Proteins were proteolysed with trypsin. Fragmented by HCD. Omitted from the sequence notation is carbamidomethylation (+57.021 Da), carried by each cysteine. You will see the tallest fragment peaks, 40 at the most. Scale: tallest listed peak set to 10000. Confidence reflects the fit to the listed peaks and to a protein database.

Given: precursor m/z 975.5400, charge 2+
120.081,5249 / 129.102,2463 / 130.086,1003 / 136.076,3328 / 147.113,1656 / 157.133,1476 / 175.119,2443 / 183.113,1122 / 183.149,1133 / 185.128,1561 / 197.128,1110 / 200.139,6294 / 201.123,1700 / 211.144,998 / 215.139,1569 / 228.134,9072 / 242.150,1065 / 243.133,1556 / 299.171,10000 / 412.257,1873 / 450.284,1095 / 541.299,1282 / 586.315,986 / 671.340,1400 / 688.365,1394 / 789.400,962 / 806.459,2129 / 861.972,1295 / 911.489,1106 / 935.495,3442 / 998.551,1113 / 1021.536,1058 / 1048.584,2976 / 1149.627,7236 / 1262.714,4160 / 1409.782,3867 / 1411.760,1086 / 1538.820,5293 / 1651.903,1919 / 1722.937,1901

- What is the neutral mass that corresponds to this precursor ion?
  Computed: 1949.065 Da. Method: (m/z − 1.00728) × 2.

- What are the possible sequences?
  NIAIEFLTLENEIFRK (very likely, 90%)

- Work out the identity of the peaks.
  y1 +K at 147.113; y3 +FR at 450.284; y6 +NEI at 806.459; y7 +E at 935.495; y8 +L at 1048.584; y9 +T at 1149.627; y10 +L at 1262.714; y11 +F at 1409.782; y12 +E at 1538.820; y13 +I at 1651.903; y14 +A at 1722.937; y14^2 at 861.972; b2 +NI at 228.134; b3 +A at 299.171; b4 +I at 412.257; b5 +E at 541.299; b6 +F at 688.365; y1-H2O at 129.102; y1-NH3 at 130.086; b6-NH3 at 671.340; b9-NH3 at 998.551; a2 at 200.139; internal IA-CO at 157.133; internal IA at 185.128; internal LT-H2O at 197.128; internal LT at 215.139; internal IE at 243.133; imm(F) at 120.081

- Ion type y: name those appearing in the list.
  y1, y3, y6, y7, y8, y9, y10, y11, y12, y13 and y14.

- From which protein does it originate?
  Structural maintenance of chromosomes protein 4 (SMC4, Q9NTJ3), residues 303 to 318.

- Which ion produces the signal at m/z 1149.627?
  m/z 1149.627 corresponds to y9, i.e. the last 9 residues (TLENEIFRK), charge 1+.

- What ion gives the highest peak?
  m/z 299.171 represents b3, namely the first 3 residues (NIA), charge 1+.